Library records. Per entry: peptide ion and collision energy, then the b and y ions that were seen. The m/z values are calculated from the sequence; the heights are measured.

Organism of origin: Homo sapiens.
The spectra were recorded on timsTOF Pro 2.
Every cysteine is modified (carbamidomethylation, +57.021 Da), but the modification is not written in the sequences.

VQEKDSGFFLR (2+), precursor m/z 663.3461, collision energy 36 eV
[1226.616 5] [y10+]
[1098.558 33] [y9+]
[969.515 34] [y8+]
[841.420 59] [y7+]
[726.393 17] [y6+]
[639.361 27] [y5+]
[600.299 36] [b5+]
[485.272 41] [b4+]
[435.271 100] [y3+]
[357.177 55] [b3+]
[288.203 44] [y2+]

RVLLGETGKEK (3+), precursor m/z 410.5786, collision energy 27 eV
[861.468 29] [y8+]
[826.478 19] [b8+]
[769.457 26] [b7+]
[748.384 61] [y7+]
[691.362 25] [y6+]
[668.409 77] [b6+]
[562.320 42] [y5+]
[542.311 41] [b10++]
[539.366 100] [b5+]
[482.345 37] [b4+]
[461.272 28] [y4+]
[431.237 35] [y8++]
[404.250 39] [y3+]
[385.232 56] [b7++]
[374.695 37] [y7++]
[369.261 65] [b3+]
[276.155 31] [y2+]
[256.177 38] [b2+]

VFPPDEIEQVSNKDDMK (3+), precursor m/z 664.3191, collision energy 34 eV
[1193.547 19] [y10+]
[1064.504 7] [y9+]
[936.445 25] [y8+]
[872.907 100] [y15++]
[837.377 36] [y7+]
[824.380 56] [y14++]
[775.854 9] [y13++]
[750.345 25] [y6+]
[718.340 43] [y12++]
[685.319 33] [b6+]
[636.302 65] [y5+]
[597.277 44] [y10++]
[508.207 44] [y4+]
[419.192 61] [y7++]
[393.180 41] [y3+]
[278.153 32] [y2+]

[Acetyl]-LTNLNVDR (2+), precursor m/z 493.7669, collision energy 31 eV
[812.415 12] [b7+]
[730.384 12] [y6+]
[697.388 22] [b6+]
[616.341 100] [y5+]
[598.320 18] [b5+]
[503.257 56] [y4+]
[484.277 10] [b4+]
[389.214 28] [y3+]
[371.193 29] [b3+]
[290.146 28] [y2+]

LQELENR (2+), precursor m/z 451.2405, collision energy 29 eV
[788.390 14] [y6+]
[727.362 29] [b6+]
[660.331 100] [y5+]
[531.289 35] [y4+]
[484.277 12] [b4+]
[418.204 51] [y3+]
[371.193 5] [b3+]
[289.162 60] [y2+]
[242.150 24] [b2+]

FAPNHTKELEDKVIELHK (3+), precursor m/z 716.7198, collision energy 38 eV
[1223.699 8] [y10+]
[1167.579 49] [b10+]
[981.573 76] [y8+]
[965.523 50] [y16++]
[932.994 14] [b16++]
[925.453 41] [b8+]
[916.997 63] [y15++]
[876.452 50] [b15++]
[866.546 29] [y7+]
[859.975 47] [y14++]
[811.930 51] [b14++]
[796.410 6] [b7+]
[791.446 46] [y13++]
[755.388 72] [b13++]
[738.451 66] [y6+]
[676.875 54] [y11++]
[641.807 52] [b11++]
[639.382 30] [y5+]
[612.353 55] [y10++]
[584.293 57] [b10++]
[567.267 42] [b5+]
[555.811 45] [y9++]
[526.298 64] [y4+]
[519.772 100] [b9++]
[491.290 72] [y8++]
[433.777 61] [y7++]
[397.256 46] [y3+]
[219.113 59] [b2+]

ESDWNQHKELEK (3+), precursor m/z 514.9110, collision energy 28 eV
[783.436 44] [y6+]
[707.341 100] [y11++]
[698.810 55] [b11++]
[663.826 60] [y10++]
[646.377 77] [y5+]
[606.312 52] [y9++]
[513.272 80] [y8++]
[456.251 60] [y7++]

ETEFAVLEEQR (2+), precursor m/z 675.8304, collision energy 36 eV
[1120.563 57] [y9+]
[1048.483 40] [b9+]
[991.521 39] [y8+]
[844.452 67] [y7+]
[773.415 93] [y6+]
[677.314 50] [b6+]
[674.347 91] [y5+]
[578.246 85] [b5+]
[561.263 100] [y4+]
[432.220 91] [y3+]
[360.140 48] [b3+]
[303.178 52] [y2+]

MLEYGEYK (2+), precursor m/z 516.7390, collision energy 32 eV
[901.430 95] [y7+]
[886.365 56] [b7+]
[788.346 100] [y6+]
[659.304 82] [y5+]
[496.240 12] [y4+]
[310.176 94] [y2+]

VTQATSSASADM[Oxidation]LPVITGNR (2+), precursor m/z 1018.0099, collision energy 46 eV
[1689.836 41] [b17+]
[1635.801 15] [y16+]
[1588.789 46] [b16+]
[1475.705 49] [b15+]
[1447.721 30] [y14+]
[1360.689 66] [y13+]
[1289.652 33] [y12+]
[1279.583 44] [b13+]
[1202.620 13] [y11+]
[1166.499 27] [b12+]
[1131.583 14] [y10+]
[1019.464 56] [b11+]
[1016.556 30] [y9+]
[904.437 21] [b10+]
[869.520 60] [y8+]
[833.400 28] [b9+]
[756.436 54] [y7+]
[746.368 20] [b8+]
[675.331 48] [b7+]
[659.383 14] [y6+]
[588.299 39] [b6+]
[560.315 44] [y5+]
[501.267 37] [b5+]
[447.231 100] [y4+]
[400.219 42] [b4+]
[346.183 59] [y3+]

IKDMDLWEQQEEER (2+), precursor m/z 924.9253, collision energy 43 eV
[1607.664 40] [y12+]
[1361.597 35] [y10+]
[1287.604 20] [b10+]
[1246.570 73] [y9+]
[1133.486 86] [y8+]
[1031.487 80] [b8+]
[947.406 34] [y7+]
[902.444 55] [b7+]
[818.364 100] [y6+]
[716.365 55] [b6+]
[690.305 51] [y5+]
[603.281 64] [b5+]

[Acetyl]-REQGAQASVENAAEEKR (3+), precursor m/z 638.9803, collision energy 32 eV
[858.911 55] [y16++]
[794.390 67] [y15++]
[730.360 87] [y14++]
[712.337 53] [b6+]
[666.331 74] [y12++]
[602.302 88] [y11++]
[584.279 100] [b5+]
[456.220 45] [b3+]

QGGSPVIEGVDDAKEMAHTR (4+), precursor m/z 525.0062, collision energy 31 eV
[1272.600 35] [y11+]
[1173.532 37] [y10+]
[1058.505 63] [y9+]
[943.478 36] [y8+]
[884.438 54] [y16++]
[872.441 56] [y7+]
[825.410 70] [b9+]
[786.378 49] [y14++]
[744.346 26] [y6+]
[729.836 67] [y13++]
[665.314 57] [y12++]
[639.346 54] [b7+]
[615.303 75] [y5+]
[587.269 100] [y10++]
[526.262 77] [b6+]
[484.263 70] [y4+]
[472.243 39] [y8++]
[436.724 91] [y7++]
[427.194 39] [b5+]
[413.226 52] [y3+]
[276.167 69] [y2+]

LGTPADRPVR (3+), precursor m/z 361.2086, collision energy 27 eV
[810.458 73] [y7+]
[527.341 29] [y4+]
[484.767 92] [y9++]
[456.257 50] [y8++]
[405.733 82] [y7++]
[371.240 100] [y3+]
[321.688 41] [y5++]